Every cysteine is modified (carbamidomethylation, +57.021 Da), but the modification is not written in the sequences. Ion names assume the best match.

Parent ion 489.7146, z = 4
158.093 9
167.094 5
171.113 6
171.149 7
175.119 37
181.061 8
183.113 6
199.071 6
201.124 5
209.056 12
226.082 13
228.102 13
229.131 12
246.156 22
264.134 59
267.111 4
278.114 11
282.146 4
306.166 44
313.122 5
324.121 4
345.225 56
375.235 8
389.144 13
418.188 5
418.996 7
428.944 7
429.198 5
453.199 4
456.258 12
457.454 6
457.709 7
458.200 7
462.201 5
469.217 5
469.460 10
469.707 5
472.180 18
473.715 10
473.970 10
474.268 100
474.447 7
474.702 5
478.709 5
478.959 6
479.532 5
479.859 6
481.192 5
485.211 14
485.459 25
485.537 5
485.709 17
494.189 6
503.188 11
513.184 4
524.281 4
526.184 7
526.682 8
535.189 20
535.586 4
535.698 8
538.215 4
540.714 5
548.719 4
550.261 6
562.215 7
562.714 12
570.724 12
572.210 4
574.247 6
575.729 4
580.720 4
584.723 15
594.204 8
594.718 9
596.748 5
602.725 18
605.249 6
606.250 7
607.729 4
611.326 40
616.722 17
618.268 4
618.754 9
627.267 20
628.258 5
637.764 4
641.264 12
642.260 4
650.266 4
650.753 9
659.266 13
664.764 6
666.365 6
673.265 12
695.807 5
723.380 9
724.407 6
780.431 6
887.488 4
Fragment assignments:
- 175.119: y_1
- 246.156: y_2
- 345.225: y_3
- 474.268: y_4
- 611.326: y_5
- 306.166: y_5++
- 724.407: y_6
- 535.189: b_9++
- 616.722: b_10++
- 673.265: b_11++
- 158.093: y_1-NH3
- 229.131: y_2-NH3
- 456.258: y_4-H2O
- 526.184: b_9-H2O++
- 526.682: b_9-NH3++
- 473.715: precursor-CH4SO++++
- 485.211: precursor-H2O++++
- 485.459: precursor-NH3++++
- 171.113: int(VA)
- 267.111: int(HE)
- 473.970: precursor-CH4SO++++ M+1
- 485.709: precursor-NH3++++ M+1
Call: ENPTTFM(ox)GHYLHEVAR and a calcium ion in place of two protons (+37.947 Da), position not fixed by the fragments 0.35; else something unlisted 0.65
Neutral mass: 1954.829 Da

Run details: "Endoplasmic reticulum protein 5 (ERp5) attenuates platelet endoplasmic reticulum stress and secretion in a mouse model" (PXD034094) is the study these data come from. Sample organism: Mus musculus. The study asks how loss of the intracellular protein disulphide isomerase ERp5 (Pdia6) affects platelet ER stress and secretion, using mice with a platelet-specific ERp5 knockout (Pf4Cre+/ERp5fl/fl) and wild-type controls. Platelet lysates and thrombin-activated releasates were profiled by label-free proteomics. Sample details: genotype: wild type; material: platelet releasate; treatment: thrombin 0.5 U/ml; time: 5 min; sex: male. Digestion protease: trypsin. Fragmentation: HCD; instrument: Q Exactive HF.